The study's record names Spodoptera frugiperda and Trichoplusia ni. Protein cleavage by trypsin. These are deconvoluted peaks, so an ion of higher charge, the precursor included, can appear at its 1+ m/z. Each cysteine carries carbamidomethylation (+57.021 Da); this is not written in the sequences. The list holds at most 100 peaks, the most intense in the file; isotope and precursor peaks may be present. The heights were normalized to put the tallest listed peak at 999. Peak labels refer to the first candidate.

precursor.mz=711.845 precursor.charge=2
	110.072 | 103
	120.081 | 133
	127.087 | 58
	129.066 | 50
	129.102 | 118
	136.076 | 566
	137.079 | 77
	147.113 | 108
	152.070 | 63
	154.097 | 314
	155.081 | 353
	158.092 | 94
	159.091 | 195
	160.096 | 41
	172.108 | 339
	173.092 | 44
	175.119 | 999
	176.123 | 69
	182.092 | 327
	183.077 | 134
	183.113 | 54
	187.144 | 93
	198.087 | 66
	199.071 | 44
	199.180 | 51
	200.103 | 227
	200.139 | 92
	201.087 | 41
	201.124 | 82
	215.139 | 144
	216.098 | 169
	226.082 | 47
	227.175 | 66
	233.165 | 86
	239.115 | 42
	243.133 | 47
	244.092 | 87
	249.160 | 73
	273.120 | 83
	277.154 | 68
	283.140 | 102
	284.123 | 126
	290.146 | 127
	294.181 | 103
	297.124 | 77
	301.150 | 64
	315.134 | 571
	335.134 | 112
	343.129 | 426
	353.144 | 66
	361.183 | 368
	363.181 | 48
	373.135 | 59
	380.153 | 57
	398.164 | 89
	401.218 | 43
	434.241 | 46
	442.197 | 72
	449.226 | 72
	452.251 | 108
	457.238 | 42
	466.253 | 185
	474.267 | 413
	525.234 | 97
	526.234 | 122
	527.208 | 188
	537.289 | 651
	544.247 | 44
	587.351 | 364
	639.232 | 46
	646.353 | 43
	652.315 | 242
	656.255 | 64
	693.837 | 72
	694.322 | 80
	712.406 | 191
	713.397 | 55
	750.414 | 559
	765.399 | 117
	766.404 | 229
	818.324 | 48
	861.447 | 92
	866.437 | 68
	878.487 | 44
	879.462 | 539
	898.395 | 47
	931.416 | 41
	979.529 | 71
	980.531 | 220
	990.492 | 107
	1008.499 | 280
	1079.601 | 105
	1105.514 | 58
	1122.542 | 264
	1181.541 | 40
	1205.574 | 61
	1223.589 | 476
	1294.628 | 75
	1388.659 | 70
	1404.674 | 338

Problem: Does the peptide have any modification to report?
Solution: No, there is none to report.

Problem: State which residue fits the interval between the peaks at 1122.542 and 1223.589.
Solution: The difference is 101.047, which corresponds to threonine (T), residue mass 101.048.

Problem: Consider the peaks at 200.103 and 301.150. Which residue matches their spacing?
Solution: Here the gap is 101.047, a match for threonine (T) with its residue mass of 101.048.

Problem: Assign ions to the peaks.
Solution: 175.12 -> y1, 290.15 -> y2, 361.18 -> y3, 474.27 -> y4, 587.35 -> y5, 750.41 -> y6, 879.46 -> y7, 1008.50 -> y8, 1122.54 -> y9, 1223.59 -> y10, 1294.63 -> y11, 200.10 -> b2, 301.15 -> b3, 158.09 -> y1-NH3, 273.12 -> y2-NH3, 457.24 -> y4-NH3, 861.45 -> y7-H2O, 990.49 -> y8-H2O, 1105.51 -> y9-NH3, 1205.57 -> y10-H2O, 182.09 -> b2-H2O, 183.08 -> b2-NH3, 283.14 -> b3-H2O, 284.12 -> b3-NH3, 398.16 -> b4-NH3, 527.21 -> b5-NH3, 656.26 -> b6-NH3, 818.32 -> b7-H2O, 931.42 -> b8-H2O, 172.11 -> a2, 155.08 -> internal AT-H2O, 173.09 -> internal AT, 198.09 -> internal TN-H2O, 199.18 -> internal LL-CO, 216.10 -> internal TN, 226.08 -> internal NE-H2O, 227.18 -> internal LL, 244.09 -> internal NE, 249.16 -> internal YL-CO, 277.15 -> internal YL, 373.14 -> internal NEE, 136.08 -> imm Y, 137.08 -> imm Y iso1, 176.12 -> y1 iso1

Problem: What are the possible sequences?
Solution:
1. QATNEEYLLADR (99%)

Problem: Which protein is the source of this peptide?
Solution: Sodium-dependent multivitamin transporter isoform X1 (LOC118268374, A0A9R0D3B8, Spodoptera frugiperda), residues 45 to 56 (other genes whose proteins hold it: 1).

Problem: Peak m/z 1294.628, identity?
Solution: Identity of m/z 1294.628: y11 - the last 11 residues (ATNEEYLLADR), charge 1+.

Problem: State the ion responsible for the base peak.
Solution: The identity of the m/z 175.119 peak is y1: the last residue (R), charge 1+.